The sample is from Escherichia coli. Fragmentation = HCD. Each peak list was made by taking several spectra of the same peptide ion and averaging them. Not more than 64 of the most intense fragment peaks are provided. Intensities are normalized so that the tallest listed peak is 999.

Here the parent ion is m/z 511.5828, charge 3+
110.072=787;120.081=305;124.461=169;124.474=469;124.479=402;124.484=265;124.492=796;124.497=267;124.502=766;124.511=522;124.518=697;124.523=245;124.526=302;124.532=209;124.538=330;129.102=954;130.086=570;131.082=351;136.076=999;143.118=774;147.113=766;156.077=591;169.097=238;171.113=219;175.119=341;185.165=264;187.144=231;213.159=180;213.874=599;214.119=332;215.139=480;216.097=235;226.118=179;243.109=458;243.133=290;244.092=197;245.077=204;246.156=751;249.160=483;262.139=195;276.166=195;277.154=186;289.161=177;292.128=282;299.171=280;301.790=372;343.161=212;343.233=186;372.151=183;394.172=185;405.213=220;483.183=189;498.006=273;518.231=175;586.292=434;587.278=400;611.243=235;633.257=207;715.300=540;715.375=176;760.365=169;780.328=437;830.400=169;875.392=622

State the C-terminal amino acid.
H, that is, histidine.

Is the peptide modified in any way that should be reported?
No reportable modification.

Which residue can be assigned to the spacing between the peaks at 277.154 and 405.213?
Gap of 128.059 observed, consistent with residue mass 128.059 for glutamine (Q).

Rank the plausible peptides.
{"LYQAQTLSQQESH": "very strong, 99%"}

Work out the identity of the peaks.
110.072: imm. H, 136.076: imm. Y, 156.077: y1, 243.109: y2, 249.160: a2, 277.154: b2, 372.151: y3, 405.213: b3, 483.183: y4-NH3, 586.292: b5-H2O, 587.278: b5-NH3, 611.243: y5-NH3, 715.300: y6

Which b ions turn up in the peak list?
b2 and b3.

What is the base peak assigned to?
The peak at m/z 136.076 is assigned to imm. Y, which represents the immonium ion of tyrosine.